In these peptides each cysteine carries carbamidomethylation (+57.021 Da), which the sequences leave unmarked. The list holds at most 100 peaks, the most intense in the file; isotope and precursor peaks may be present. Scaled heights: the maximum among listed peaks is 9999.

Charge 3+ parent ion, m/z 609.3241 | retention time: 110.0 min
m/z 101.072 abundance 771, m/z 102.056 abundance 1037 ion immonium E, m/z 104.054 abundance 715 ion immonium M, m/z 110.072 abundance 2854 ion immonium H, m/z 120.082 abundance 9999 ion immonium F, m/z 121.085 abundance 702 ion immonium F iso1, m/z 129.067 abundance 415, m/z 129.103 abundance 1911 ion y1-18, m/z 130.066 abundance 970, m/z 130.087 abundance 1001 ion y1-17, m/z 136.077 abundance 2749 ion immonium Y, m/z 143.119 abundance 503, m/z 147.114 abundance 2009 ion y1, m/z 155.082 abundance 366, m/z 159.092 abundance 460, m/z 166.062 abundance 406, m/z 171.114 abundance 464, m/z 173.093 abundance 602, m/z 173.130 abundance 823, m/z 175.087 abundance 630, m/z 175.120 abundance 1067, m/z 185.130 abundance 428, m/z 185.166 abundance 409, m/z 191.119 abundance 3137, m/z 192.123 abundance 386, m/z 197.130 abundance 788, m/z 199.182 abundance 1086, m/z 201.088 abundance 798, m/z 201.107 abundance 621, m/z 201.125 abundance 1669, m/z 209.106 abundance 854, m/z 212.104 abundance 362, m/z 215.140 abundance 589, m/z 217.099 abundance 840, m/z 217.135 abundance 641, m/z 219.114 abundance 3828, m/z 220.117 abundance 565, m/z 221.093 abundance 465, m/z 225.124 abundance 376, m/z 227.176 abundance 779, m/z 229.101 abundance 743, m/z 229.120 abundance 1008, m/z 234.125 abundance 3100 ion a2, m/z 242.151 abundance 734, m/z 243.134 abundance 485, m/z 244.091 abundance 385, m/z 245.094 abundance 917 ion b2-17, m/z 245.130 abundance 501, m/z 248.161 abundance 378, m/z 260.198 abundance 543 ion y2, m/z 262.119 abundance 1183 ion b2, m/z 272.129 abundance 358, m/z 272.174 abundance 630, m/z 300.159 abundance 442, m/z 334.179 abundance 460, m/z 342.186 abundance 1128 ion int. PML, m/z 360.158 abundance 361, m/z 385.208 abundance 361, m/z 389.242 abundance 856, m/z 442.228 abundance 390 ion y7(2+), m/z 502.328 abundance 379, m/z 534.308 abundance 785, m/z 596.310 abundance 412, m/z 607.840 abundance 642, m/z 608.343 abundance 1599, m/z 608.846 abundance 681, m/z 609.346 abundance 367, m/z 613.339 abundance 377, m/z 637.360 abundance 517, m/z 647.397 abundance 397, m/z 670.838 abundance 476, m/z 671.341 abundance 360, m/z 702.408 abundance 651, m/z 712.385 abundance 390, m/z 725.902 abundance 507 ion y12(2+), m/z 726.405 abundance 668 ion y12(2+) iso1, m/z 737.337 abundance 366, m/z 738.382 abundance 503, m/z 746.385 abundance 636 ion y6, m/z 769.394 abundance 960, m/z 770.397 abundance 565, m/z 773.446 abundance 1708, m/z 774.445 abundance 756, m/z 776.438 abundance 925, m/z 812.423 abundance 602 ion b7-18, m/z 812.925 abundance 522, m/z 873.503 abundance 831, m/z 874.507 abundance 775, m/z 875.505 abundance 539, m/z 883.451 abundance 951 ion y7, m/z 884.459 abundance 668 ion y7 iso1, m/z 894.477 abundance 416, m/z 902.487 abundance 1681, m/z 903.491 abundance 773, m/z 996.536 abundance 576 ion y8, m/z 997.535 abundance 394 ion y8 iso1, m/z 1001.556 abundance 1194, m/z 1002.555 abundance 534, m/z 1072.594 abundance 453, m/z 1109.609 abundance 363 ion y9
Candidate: NFNPMLLLHGEHYLK
Confidence in the match: very strong, 99%
Elemental formula: C85H128N22O21S; Calculated mass: 1824.9345 Da; Error: +8.7 ppm; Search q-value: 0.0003; Protein: Peroxisomal hydratase-dehydrogenase-epimerase (FOX2, A0A1D8PJ13); Position in protein: 691-705

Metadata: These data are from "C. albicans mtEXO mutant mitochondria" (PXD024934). Sample source (organism): Candida albicans. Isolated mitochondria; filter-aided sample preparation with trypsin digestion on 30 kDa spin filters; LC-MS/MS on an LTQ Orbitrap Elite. The enzyme used for digestion was trypsin. Spectra from LTQ Orbitrap Elite, fragmentation method HCD.